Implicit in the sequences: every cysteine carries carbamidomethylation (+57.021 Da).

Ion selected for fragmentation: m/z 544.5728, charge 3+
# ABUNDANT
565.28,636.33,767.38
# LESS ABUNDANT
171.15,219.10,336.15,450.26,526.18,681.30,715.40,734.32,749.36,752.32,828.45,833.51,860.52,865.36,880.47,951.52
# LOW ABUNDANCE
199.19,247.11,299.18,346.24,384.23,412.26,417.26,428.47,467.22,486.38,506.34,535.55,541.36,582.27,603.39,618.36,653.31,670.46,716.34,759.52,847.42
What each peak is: 219.10 a2 | 247.11 b2 | 346.24 y3-17 | 384.23 y7(2+) | 450.26 y4 | 467.22 b4 | 526.18 y10(2+) | 565.28 y5 | 582.27 b5 | 618.36 y6-18 | 636.33 y6 | 653.31 a6 | 681.30 b6 | 734.32 b7-18 | 749.36 y7-18 | 752.32 b7 | 767.38 y7 | 847.42 b8-18 | 865.36 b8 | 880.47 y8 | 951.52 y9
Likeliest peptide: DMGYDVALMADSTSR
Certainty: 99%
Mods: none | Elemental formula: C66H106N18O26S2 | Monoisotopic mass: 1630.6967 Da | Explained intensity: 75% | Bonds covered: 9 of 14 | Measured neutral mass: 1630.697 Da | Order taken from the database: D1-M2, G3-Y4, S12-R15

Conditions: Experimental condition: run type: fraction series; organism: Candidatus Nanohaloarchaeum antarcticus with Halorubrum lacusprofundi (enrichment co-culture); material: cells (whole cell protein extract); extract: SDS-PAGE gel slice, in-gel trypsin digest; fraction: gel slice 95-175 kDa. enzyme=trypsin. Recorded on Orbitrap Fusion Lumos. Fragment masses are of low resolution, good to about 0.5 m/z.